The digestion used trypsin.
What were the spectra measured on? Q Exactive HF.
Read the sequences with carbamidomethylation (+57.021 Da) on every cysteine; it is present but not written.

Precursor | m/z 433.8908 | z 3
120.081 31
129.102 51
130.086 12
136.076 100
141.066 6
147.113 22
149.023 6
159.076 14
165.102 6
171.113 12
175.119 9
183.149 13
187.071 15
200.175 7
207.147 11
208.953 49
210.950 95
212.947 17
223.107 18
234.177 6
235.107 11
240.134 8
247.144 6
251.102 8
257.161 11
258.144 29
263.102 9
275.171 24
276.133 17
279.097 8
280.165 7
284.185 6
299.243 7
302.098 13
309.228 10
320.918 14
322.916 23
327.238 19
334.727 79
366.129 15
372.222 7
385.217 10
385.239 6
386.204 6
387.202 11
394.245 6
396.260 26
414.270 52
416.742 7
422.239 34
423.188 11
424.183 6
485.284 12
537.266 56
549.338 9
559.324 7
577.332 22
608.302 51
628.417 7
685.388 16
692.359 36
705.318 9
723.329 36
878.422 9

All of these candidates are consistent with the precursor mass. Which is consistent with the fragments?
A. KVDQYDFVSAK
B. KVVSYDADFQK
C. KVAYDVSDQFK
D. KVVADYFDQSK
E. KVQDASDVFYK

B fits best. Matching the b and y ions to the spectrum gives 1 for A, 11 for B, 4 for C, 2 for D and 1 for E.

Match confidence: firm
Fragment assignments:
y1 147.113
y2 275.171
y3 422.239
y4 537.266
y5 608.302
y6 723.329
b3 327.238
b4 414.270
b5 577.332
b6 692.359
b8 878.422
y1-H2O 129.102
y1-NH3 130.086
y2-H2O 257.161
y2-NH3 258.144
y6-H2O 705.318
b3-H2O 309.228
b4-H2O 396.260
b5-H2O 559.324
b5-H2O^2 280.165
a2 200.175
a3 299.243
a5 549.338
internal DA-CO 159.076
internal DA 187.071
internal SY-CO 223.107
internal DF-CO 235.107
internal SY 251.102
internal DF 263.102
internal FQ 276.133
internal YD 279.097
internal DAD 302.098
internal SYD 366.129
immonium F 120.081
immonium Y 136.076